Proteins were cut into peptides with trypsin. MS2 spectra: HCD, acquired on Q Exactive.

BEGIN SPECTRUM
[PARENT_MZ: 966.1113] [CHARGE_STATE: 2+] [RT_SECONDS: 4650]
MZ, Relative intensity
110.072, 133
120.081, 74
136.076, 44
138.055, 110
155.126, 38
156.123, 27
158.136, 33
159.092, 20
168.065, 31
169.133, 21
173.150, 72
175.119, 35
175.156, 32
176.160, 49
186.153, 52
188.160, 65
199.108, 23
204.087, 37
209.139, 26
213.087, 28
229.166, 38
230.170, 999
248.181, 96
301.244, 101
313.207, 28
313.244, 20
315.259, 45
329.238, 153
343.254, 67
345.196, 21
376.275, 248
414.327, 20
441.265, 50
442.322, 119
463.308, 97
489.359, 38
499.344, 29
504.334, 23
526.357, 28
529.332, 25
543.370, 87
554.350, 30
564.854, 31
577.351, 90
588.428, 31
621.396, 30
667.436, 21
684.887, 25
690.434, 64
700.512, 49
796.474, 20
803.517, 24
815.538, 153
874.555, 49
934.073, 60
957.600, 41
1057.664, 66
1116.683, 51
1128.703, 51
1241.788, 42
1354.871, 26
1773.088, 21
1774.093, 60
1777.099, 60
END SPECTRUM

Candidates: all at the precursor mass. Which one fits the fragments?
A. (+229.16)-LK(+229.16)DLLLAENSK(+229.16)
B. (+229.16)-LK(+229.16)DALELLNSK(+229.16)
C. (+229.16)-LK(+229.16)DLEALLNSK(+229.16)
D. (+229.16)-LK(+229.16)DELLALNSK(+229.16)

C. In terms of matched b and y ions, the counts are 8 for A, 14 for B, 17 for C and 14 for D.

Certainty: almost certain, 99%
Fragment ions: tag ion (230.170), a1 (315.259), b1 (343.254), y1 (376.275), y2 (463.308), b5(2+) (529.332), b6(2+) (564.854), y3 (577.351), b7(2+) (621.396), y4 (690.434), b2 (700.512), y5 (803.517), b3 (815.538), y6 (874.555), precursor-NH3(2+) (957.600), b5 (1057.664), y8 (1116.683), b6 (1128.703), b7 (1241.788), b8 (1354.871)